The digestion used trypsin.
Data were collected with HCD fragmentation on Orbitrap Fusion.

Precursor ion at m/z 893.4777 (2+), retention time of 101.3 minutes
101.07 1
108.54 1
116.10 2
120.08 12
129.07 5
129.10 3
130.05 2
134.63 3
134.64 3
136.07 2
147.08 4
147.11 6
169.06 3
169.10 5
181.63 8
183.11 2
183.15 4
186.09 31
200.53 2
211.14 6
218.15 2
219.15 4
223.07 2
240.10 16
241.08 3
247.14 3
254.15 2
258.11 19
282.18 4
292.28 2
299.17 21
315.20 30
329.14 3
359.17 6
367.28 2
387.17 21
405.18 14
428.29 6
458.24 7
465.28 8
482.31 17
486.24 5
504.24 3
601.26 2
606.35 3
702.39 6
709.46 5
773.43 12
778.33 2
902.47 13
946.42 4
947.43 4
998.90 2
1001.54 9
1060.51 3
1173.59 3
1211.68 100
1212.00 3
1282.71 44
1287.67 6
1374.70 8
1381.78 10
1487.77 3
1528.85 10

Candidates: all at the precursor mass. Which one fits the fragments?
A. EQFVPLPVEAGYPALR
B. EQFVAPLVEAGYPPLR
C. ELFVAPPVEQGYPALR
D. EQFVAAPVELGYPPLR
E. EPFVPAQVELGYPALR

It's B: EQFVAPLVEAGYPPLR. Matched ions (b and y): 6 for A, 12 for B, 0 for C, 10 for D and 0 for E.

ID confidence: 99%
Peaks accounted for:
101.07 → imm(Q)
120.08 → imm(F)
129.07 → AG internal
136.07 → imm(Y)
169.10 → AP internal
183.15 → PL-CO internal
211.14 → PL internal
219.15 → FV-CO internal
240.10 → b2-H2O
241.08 → b2-NH3
247.14 → FV internal
258.11 → b2
282.18 → APL internal
387.17 → b3-H2O
405.18 → b3
465.28 → y4-NH3
482.31 → y4
486.24 → b4-H2O
504.24 → b4
702.39 → y6
773.43 → y7
902.47 → y8
1001.54 → y9
1211.68 → y11
1282.71 → y12
1381.78 → y13
1528.85 → y14